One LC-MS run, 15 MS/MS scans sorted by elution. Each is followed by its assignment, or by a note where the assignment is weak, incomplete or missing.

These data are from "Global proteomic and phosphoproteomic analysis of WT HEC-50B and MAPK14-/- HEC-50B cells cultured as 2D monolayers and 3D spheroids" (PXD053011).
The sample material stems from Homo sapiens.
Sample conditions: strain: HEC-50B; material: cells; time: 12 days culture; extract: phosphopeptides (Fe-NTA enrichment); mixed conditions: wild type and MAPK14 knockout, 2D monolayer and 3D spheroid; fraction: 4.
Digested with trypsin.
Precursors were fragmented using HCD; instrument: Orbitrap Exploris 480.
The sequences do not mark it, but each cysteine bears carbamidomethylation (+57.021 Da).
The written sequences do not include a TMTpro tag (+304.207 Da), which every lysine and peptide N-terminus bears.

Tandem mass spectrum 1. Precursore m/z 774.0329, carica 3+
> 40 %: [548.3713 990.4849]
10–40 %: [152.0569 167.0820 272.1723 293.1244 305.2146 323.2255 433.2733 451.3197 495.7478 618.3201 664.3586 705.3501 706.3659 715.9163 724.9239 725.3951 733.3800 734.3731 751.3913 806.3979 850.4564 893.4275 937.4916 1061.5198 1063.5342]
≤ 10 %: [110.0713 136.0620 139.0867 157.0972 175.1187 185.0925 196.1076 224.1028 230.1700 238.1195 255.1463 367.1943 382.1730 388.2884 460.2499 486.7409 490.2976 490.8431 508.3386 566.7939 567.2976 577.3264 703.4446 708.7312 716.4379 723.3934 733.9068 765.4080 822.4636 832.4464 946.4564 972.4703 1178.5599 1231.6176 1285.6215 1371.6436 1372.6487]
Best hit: QGSSSVSGS[Phospho]PAPSTSGTSTPR picked at isotope +1, firm, 98%
Peak assignments: 175.1187 y1, 272.1723 y2, 460.2499 y4, 618.3201 y6, 705.3501 y7, 806.3979 y8, 893.4275 y9, 990.4849 y10, 495.7478 y10^2, 1061.5198 y11, 433.2733 b1, 490.2976 b2, 577.3264 b3, 664.3586 b4, 751.3913 b5, 850.4564 b6, 937.4916 b7, 255.1463 y2-NH3, 972.4703 y10-H2O, 486.7409 y10-H2O^2, 1371.6436 y15-H3PO4, 733.3800 b5-H2O, 734.3731 b5-NH3, 832.4464 b6-H2O, 1063.5342 b9-H3PO4, 1231.6176 b11-H3PO4, 723.3934 a5, 822.4636 a6, 157.0972 PS-CO internal, 167.0820 PS-H2O internal, 185.0925 PS internal, 305.2146 whole tag, 1372.6487 y15-H3PO4 isotope

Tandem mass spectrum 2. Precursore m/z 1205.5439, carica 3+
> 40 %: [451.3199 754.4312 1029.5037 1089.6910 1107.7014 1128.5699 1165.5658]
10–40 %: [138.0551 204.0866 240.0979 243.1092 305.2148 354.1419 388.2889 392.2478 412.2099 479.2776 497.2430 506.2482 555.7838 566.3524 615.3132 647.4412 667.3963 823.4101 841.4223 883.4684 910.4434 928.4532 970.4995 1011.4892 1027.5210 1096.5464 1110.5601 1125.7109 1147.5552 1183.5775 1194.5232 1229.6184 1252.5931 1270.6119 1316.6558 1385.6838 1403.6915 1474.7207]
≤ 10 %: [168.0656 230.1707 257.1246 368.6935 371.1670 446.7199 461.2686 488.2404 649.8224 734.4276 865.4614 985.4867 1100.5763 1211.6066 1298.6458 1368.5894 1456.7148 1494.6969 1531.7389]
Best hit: SSSTSSSTVTSSAGSEQQNQSSS[Phospho]GSESTDK picked at isotope +1, good, 95%
Peak assignments: 451.3199 y1, 566.3524 y2, 667.3963 y3, 754.4312 y4, 883.4684 y5, 970.4995 y6, 1027.5210 y7, 1194.5232 y8, 1368.5894 y10, 392.2478 b1, 479.2776 b2, 841.4223 b6, 928.4532 b7, 1029.5037 b8, 1128.5699 b9, 1229.6184 b10, 1316.6558 b11, 1403.6915 b12, 1474.7207 b13, 1531.7389 b14, 865.4614 y5-H2O, 1096.5464 y8-H3PO4, 1183.5775 y9-H3PO4, 1270.6119 y10-H3PO4, 461.2686 b2-H2O, 823.4101 b6-H2O, 910.4434 b7-H2O, 1011.4892 b8-H2O, 1110.5601 b9-H2O, 1211.6066 b10-H2O, 1298.6458 b11-H2O, 1385.6838 b12-H2O, 1456.7148 b13-H2O, 1100.5763 a9, 243.1092 QN internal, 257.1246 QQ internal, 371.1670 QQN internal, 305.2148 whole tag

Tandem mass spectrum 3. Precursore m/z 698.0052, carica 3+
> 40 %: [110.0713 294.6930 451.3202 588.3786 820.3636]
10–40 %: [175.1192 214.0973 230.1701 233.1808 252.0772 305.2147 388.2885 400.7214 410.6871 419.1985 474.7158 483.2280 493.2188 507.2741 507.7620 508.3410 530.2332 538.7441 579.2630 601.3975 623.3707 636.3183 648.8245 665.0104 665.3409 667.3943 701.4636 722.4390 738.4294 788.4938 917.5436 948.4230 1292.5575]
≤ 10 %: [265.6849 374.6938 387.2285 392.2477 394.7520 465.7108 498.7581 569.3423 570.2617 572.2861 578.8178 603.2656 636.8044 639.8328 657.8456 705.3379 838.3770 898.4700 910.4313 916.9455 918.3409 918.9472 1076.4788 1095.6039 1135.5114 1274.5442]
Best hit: SDES[Phospho]DQQESLHK picked at isotope +1, firm, 99%
Peak assignments: 451.3202 y1, 588.3786 y2, 294.6930 y2^2, 701.4636 y3, 788.4938 y4, 394.7520 y4^2, 917.5436 y5, 392.2477 b1, 507.2741 b2, 636.3183 b3, 918.3409 b5, 578.8178 y7-NH3^2, 705.3379 b4-H3PO4, 820.3636 b5-H3PO4, 948.4230 b6-H3PO4, 1076.4788 b7-H3PO4, 1292.5575 b9-H3PO4, 665.0104 prec-H3PO4^3, 110.0713 immonium H, 305.2147 whole tag, 665.3409 prec-H3PO4^3 isotope

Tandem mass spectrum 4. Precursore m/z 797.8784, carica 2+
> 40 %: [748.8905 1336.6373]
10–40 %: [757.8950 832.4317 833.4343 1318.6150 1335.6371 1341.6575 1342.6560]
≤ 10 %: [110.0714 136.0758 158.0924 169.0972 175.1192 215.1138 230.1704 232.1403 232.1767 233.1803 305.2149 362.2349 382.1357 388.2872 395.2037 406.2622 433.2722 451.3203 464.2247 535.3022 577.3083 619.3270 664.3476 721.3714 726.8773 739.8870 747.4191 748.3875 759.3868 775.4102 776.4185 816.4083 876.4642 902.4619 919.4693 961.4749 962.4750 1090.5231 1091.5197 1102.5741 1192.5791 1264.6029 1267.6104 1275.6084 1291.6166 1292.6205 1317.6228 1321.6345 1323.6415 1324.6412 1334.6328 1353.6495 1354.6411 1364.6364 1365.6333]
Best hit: TEEGPTLS[Phospho]YGR picked at isotope +1, firm, 99%
Peak assignments: 175.1192 y1, 232.1403 y2, 395.2037 y3, 406.2622 b1, 535.3022 b2, 664.3476 b3, 721.3714 b4, 919.4693 b6, 158.0924 y1-NH3, 215.1138 y2-NH3, 464.2247 y4-H3PO4, 577.3083 y5-H3PO4, 775.4102 y7-H3PO4, 832.4317 y8-H3PO4, 961.4749 y9-H3PO4, 1090.5231 y10-H3PO4, 748.3875 prec-H3PO4^2, 136.0758 immonium Y, 305.2149 whole tag, 748.8905 prec-H3PO4^2 isotope, 776.4185 y7-H3PO4 isotope, 833.4343 y8-H3PO4 isotope, 962.4750 y9-H3PO4 isotope, 1091.5197 y10-H3PO4 isotope

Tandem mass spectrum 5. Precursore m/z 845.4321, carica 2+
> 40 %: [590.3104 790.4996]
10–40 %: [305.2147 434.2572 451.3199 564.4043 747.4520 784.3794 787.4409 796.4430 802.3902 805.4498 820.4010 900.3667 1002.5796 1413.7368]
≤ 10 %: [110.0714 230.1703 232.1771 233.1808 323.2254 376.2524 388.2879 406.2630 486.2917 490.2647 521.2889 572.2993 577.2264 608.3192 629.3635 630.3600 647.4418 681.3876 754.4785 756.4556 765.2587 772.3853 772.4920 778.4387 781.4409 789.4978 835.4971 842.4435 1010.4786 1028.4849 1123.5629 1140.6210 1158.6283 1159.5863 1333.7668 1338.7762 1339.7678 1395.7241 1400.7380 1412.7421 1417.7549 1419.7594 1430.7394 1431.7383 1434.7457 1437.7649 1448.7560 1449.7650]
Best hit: ESS[Phospho]PDPELK, firm, 99%
Peak assignments: 451.3199 y1, 564.4043 y2, 790.4996 y4, 1002.5796 y6, 434.2572 b1, 521.2889 b2, 900.3667 b5, 772.4920 y4-H2O, 1158.6283 y8-H3PO4, 590.3104 b3-H3PO4, 802.3902 b5-H3PO4, 1028.4849 b7-H3PO4, 406.2630 a1, 796.4430 prec-H3PO4^2, 305.2147 whole tag

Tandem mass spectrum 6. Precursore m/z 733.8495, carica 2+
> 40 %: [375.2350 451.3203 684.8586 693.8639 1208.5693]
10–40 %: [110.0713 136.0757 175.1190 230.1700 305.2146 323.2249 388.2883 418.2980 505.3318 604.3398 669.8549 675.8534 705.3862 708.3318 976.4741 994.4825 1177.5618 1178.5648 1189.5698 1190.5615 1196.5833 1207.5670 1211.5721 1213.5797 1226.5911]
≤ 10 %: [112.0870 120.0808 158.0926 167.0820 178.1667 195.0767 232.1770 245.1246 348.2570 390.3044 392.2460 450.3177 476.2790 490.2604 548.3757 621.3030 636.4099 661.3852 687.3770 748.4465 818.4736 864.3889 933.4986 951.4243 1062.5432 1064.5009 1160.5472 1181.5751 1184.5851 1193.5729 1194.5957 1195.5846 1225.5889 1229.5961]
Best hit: LSSS[Phospho]SMDLSR, fair, 65%; else LSS[Phospho]SSMDLSR, speculative, 30%
Peak assignments under the best match: 175.1190 y1, 375.2350 y3, 490.2604 y4, 621.3030 y5, 708.3318 y6, 418.2980 b1, 505.3318 b2, 158.0926 y1-NH3, 245.1246 y2-NH3, 864.3889 y8-H3PO4, 951.4243 y9-H3PO4, 661.3852 b4-H3PO4, 994.4825 b7-H3PO4, 1194.5957 b9-H3PO4, 390.3044 a1, 684.8586 prec-H3PO4^2, 112.0870 immonium R-NH3, 305.2146 whole tag

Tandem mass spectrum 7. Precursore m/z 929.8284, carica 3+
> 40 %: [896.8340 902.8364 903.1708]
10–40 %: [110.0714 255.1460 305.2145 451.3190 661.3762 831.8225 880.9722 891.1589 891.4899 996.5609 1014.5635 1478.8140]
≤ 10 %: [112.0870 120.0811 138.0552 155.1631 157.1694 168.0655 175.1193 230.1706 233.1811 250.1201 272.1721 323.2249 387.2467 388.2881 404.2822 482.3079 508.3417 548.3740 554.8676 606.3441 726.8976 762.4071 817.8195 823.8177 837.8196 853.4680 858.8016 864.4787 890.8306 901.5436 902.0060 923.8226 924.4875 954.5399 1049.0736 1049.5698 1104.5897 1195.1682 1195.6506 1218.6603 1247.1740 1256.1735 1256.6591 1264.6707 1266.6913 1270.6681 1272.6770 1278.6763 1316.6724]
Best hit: MRS[Phospho]PQPARPGSAAVPGAAFAPIPR picked at isotope +1, tentative, 55%; else MRS[Phospho]PQ[Deamidated]PARPGSAAVPGAAFAPIPR, speculative, 35%
Peak assignments under the best match: 175.1193 y1, 272.1721 y2, 482.3079 y4, 996.5609 y10, 1478.8140 y16, 902.0060 y19^2, 1014.5635 y21^2, 255.1460 y2-NH3, 1049.0736 y22-H3PO4^2, 661.3762 b3-H3PO4, 896.8340 prec-H3PO4^3, 923.8226 prec-NH3^3, 112.0870 immonium R-NH3, 120.0811 immonium F, 305.2145 whole tag, 1049.5698 y22-H3PO4^2 isotope

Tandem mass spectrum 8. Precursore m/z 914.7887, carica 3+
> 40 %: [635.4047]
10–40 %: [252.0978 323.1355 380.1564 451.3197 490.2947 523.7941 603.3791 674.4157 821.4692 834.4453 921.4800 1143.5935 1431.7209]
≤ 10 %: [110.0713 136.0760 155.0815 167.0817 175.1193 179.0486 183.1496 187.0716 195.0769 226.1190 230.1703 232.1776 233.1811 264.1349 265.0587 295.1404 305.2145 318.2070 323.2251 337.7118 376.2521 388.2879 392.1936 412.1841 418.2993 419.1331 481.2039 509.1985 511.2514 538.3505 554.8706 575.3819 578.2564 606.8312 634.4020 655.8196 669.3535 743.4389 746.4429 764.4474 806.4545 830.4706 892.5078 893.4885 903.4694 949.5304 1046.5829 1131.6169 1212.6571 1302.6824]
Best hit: ANLACSPLGGGEPS[Phospho]PGAGEPSK picked at isotope +1, firm, 99%
Peak assignments: 451.3197 y1, 538.3505 y2, 635.4047 y3, 318.2070 y3^2, 764.4474 y4, 821.4692 y5, 892.5078 y6, 949.5304 y7, 1046.5829 y8, 523.7941 y8^2, 655.8196 y10^2, 376.2521 b1, 490.2947 b2, 603.3791 b3, 674.4157 b4, 834.4453 b5, 921.4800 b6, 1131.6169 b8, 1302.6824 b11, 1431.7209 b12, 746.4429 y4-H2O, 1212.6571 y10-H3PO4, 606.8312 y10-H3PO4^2, 903.4694 b6-H2O, 575.3819 a3, 806.4545 a5, 893.4885 a6, 155.0815 PG internal, 187.0716 GE internal, 226.1190 PGA internal, 265.0587 PS[Phospho] internal, 412.1841 PGAGE internal, 419.1331 PS[Phospho]PG internal, 511.2514 PLGGGE internal, 305.2145 whole tag

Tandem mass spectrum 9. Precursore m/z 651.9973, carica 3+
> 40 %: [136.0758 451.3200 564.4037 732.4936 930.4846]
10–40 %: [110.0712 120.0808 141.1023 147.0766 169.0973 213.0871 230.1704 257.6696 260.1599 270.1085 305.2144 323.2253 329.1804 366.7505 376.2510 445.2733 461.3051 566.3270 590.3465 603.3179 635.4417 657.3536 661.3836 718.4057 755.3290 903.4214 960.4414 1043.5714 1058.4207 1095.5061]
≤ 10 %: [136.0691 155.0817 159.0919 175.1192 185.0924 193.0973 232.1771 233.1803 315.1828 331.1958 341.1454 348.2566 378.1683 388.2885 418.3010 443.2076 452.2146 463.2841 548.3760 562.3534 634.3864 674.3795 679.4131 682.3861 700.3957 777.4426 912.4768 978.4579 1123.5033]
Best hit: AS[Phospho]PDMDGYPALK picked at isotope +1, firm, 99%
Peak assignments: 451.3200 y1, 564.4037 y2, 635.4417 y3, 732.4936 y4, 366.7505 y4^2, 376.2510 b1, 755.3290 b4, 1058.4207 b7, 445.2733 b2-H3PO4, 657.3536 b4-H3PO4, 903.4214 b6-H3PO4, 960.4414 b7-H3PO4, 1123.5033 b8-H3PO4, 348.2566 a1, 141.1023 PA-CO internal, 169.0973 PA internal, 185.0924 PD-CO internal, 213.0871 PD internal, 136.0758 immonium Y, 305.2144 whole tag

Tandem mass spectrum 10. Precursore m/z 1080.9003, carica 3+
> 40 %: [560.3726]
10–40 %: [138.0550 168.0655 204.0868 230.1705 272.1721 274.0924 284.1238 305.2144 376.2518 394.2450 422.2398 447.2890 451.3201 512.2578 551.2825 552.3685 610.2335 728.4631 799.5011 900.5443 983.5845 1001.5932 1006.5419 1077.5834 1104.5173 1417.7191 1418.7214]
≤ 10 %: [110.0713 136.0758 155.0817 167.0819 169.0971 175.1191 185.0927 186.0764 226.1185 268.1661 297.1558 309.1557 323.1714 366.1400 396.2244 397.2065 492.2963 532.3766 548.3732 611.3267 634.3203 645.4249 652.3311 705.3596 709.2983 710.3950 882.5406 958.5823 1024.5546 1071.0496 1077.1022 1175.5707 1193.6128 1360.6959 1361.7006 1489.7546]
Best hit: AALPAATTPGPGLETAGPADAPAGAVVGGGS[Phospho]PR picked at isotope +2, good, 90%
Peak assignments: 175.1191 y1, 272.1721 y2, 610.2335 y6, 709.2983 y7, 1104.5173 y12, 376.2518 b1, 447.2890 b2, 560.3726 b3, 728.4631 b5, 799.5011 b6, 900.5443 b7, 1001.5932 b8, 512.2578 y6-H3PO4, 611.3267 y7-H3PO4, 710.3950 y8-H3PO4, 1006.5419 y12-H3PO4, 1077.5834 y13-H3PO4, 1360.6959 y16-H3PO4, 1417.7191 y17-H3PO4, 882.5406 b7-H2O, 983.5845 b8-H2O, 532.3766 a3, 155.0817 PG internal, 169.0971 PA internal, 226.1185 AGP internal, 268.1661 PGL internal, 284.1238 PAD internal, 297.1558 AGPA internal, 309.1557 PGPG internal, 396.2244 PAGAV internal, 397.2065 PGLE internal, 422.2398 PGPGL internal, 551.2825 PGPGLE internal, 305.2144 whole tag, 1361.7006 y16-H3PO4 isotope, 1418.7214 y17-H3PO4 isotope

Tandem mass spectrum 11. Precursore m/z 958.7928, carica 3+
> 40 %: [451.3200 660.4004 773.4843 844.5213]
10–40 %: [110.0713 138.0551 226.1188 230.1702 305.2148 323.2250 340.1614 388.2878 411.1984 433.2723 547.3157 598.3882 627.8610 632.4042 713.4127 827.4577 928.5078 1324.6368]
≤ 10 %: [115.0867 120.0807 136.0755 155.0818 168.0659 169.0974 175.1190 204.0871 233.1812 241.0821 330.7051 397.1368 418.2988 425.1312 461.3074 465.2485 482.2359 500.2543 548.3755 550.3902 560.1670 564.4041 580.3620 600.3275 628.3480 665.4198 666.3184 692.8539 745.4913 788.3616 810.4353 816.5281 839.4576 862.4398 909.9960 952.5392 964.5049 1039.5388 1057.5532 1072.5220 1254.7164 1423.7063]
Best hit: QNLLAPQNAVS[Phospho]S[Phospho]EETNDFK picked at isotope +1, firm, 99%
Peak assignments: 451.3200 y1, 598.3882 y2, 713.4127 y3, 827.4577 y4, 928.5078 y5, 1057.5532 y6, 433.2723 b1, 547.3157 b2, 660.4004 b3, 773.4843 b4, 844.5213 b5, 1254.7164 b9, 810.4353 y4-NH3, 1039.5388 y6-H2O, 632.4042 a3, 745.4913 a4, 816.5281 a5, 169.0974 AP internal, 226.1188 PQ internal, 340.1614 PQN internal, 411.1984 APQN internal, 120.0807 immonium F, 305.2148 whole tag

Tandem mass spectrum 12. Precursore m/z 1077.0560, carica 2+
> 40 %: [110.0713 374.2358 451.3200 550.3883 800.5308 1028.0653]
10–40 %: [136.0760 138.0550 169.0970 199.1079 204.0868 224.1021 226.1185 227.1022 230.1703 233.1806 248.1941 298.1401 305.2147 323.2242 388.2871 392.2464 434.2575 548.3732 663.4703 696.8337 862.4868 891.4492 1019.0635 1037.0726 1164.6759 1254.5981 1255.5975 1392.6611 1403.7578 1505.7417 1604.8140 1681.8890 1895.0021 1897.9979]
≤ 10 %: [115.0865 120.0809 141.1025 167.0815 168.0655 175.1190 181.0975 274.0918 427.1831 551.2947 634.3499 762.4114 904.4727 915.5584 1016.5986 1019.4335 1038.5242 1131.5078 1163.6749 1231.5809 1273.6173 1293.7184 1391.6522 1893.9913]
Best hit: S[Phospho]PYQEFTDHLVK picked at isotope +1, firm, 98%
Peak assignments: 451.3200 y1, 550.3883 y2, 663.4703 y3, 800.5308 y4, 915.5584 y5, 1016.5986 y6, 1163.6749 y7, 1403.7578 y9-NH3, 634.3499 b3-H3PO4, 762.4114 b4-H3PO4, 891.4492 b5-H3PO4, 1038.5242 b6-H3PO4, 1254.5981 b8-H3PO4, 1391.6522 b9-H3PO4, 110.0713 immonium H, 120.0809 immonium F, 136.0760 immonium Y, 305.2147 whole tag, 1164.6759 y7 isotope, 1255.5975 b8-H3PO4 isotope, 1392.6611 b9-H3PO4 isotope

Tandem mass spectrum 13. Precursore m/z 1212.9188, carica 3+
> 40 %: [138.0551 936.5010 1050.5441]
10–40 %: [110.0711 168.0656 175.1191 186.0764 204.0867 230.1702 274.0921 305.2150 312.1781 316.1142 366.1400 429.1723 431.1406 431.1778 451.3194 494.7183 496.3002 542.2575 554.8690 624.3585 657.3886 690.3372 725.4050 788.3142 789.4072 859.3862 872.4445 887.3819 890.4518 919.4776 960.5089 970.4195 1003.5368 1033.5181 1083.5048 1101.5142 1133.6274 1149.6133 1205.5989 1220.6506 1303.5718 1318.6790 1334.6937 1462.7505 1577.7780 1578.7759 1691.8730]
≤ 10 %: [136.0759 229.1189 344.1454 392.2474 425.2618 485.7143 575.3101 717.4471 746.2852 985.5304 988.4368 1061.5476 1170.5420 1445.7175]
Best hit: SNS[Phospho]DVTISDIDAEDVLDQNAVNPNTGAALHR picked at isotope +1, good, 85%; else none of these, speculative, 15%
Peak assignments: 175.1191 y1, 312.1781 y2, 425.2618 y3, 496.3002 y4, 624.3585 y6, 725.4050 y7, 936.5010 y9, 1050.5441 y10, 1149.6133 y11, 575.3101 y11^2, 1220.6506 y12, 1334.6937 y13, 1462.7505 y14, 1577.7780 y15, 392.2474 b1, 788.3142 b4, 887.3819 b5, 988.4368 b6, 1101.5142 b7, 1303.5718 b9, 919.4776 y9-NH3, 1033.5181 y10-NH3, 1445.7175 y14-NH3, 690.3372 b4-H3PO4, 890.4518 b6-H3PO4, 970.4195 b6-H2O, 1003.5368 b7-H3PO4, 1083.5048 b7-H2O, 1170.5420 b8-H2O, 1205.5989 b9-H3PO4, 1318.6790 b10-H3PO4, 859.3862 a5, 229.1189 DI internal, 316.1142 DAE internal, 344.1454 DID internal, 429.1723 DQNA internal, 431.1406 DAED internal, 431.1778 SDID internal, 110.0711 immonium H, 305.2150 whole tag, 1578.7759 y15 isotope

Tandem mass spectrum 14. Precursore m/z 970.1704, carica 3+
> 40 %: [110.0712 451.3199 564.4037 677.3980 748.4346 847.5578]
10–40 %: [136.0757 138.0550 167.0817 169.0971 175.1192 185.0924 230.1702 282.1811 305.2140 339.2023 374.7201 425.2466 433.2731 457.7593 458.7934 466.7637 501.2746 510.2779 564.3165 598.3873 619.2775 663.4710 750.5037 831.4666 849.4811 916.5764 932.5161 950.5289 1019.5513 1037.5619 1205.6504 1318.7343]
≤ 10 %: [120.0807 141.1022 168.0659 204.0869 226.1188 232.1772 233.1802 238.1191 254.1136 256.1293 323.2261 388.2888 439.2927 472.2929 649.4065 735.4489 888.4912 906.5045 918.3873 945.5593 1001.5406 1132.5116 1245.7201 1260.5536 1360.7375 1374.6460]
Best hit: QMLATTSPALMNGSGQS[Phospho]PSVLK picked at isotope +2, fair, 70%; else QMLATTSPALMN[Deamidated]GS[Phospho]GQSPSVLK picked at isotope +1, speculative, 30%
Peak assignments under the best match: 451.3199 y1, 564.4037 y2, 663.4710 y3, 750.5037 y4, 847.5578 y5, 433.2731 b1, 564.3165 b2, 677.3980 b3, 748.4346 b4, 849.4811 b5, 950.5289 b6, 1037.5619 b7, 1205.6504 b9, 1318.7343 b10, 916.5764 y6-H3PO4, 458.7934 y6-H3PO4^2, 1245.7201 y10-H3PO4, 831.4666 b5-H2O, 932.5161 b6-H2O, 1019.5513 b7-H2O, 649.4065 a3, 141.1022 PA-CO internal, 167.0817 SP-H2O internal, 169.0971 PA internal, 185.0924 SP internal, 238.1191 SPA-H2O internal, 256.1293 SPA internal, 282.1811 PAL internal, 305.2140 whole tag

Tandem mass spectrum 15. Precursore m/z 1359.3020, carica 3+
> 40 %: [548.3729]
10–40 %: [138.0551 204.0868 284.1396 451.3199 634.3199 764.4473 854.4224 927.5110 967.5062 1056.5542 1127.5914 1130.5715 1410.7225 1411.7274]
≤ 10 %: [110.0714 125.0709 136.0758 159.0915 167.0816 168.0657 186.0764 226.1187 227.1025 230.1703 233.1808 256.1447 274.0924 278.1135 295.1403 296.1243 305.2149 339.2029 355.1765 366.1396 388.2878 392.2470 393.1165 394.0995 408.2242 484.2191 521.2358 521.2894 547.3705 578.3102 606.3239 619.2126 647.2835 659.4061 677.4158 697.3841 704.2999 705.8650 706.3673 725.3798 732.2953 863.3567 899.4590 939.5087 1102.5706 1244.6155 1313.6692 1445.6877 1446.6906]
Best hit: SEGFELYNNSTQN[Deamidated]GSPES[Phospho]PQLPWAEYSEPK picked at isotope +1, tentative, 45%; else SEGFELYNNSTQNGSPES[Phospho]PQLPWAEYSEPK picked at isotope +2, speculative, 20%; else SEGFELYNNSTQNGS[Phospho]PESPQLPWAEYSEPK picked at isotope +2, speculative, 15%; else none of these, speculative, 20%
Peak assignments under the best match: 451.3199 y1, 548.3729 y2, 677.4158 y3, 764.4473 y4, 927.5110 y5, 1056.5542 y6, 1127.5914 y7, 1313.6692 y8, 1410.7225 y9, 705.8650 y9^2, 392.2470 b1, 521.2894 b2, 578.3102 b3, 725.3798 b4, 854.4224 b5, 967.5062 b6, 1130.5715 b7, 1244.6155 b8, 1445.6877 b10, 659.4061 y3-H2O, 697.3841 a4, 939.5087 a6, 1102.5706 a7, 226.1187 PQ internal, 227.1025 PE internal, 256.1447 PW-CO internal, 278.1135 YN internal, 284.1396 PW internal, 339.2029 PQL internal, 355.1765 PWA internal, 393.1165 S[Phospho]PQ internal, 394.0995 PES[Phospho] internal, 484.2191 PWAE internal, 619.2126 PES[Phospho]PQ internal, 647.2835 PWAEY internal, 732.2953 PES[Phospho]PQL internal, 136.0758 immonium Y, 159.0915 immonium W, 305.2149 whole tag, 706.3673 y9^2 isotope, 1411.7274 y9 isotope, 1446.6906 b10 isotope